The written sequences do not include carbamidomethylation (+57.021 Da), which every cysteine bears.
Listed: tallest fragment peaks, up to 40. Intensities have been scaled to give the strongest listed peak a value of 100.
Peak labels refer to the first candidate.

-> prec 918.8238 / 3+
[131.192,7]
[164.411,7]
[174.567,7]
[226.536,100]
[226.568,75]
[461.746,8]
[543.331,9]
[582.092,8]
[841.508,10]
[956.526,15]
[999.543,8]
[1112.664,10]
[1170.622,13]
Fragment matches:
  543.331 y5
  956.526 y9
  1170.622 y11
  1112.664 b9
Candidate: YIREPNIILAVCAADVDLANSPALR
Estimated confidence: weak
Neutral mass: 2753.450 Da

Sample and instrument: The sample derives from Fomitopsis pinicola. Protein cleavage by trypsin. The mass spectrometer was Orbitrap Exploris 480.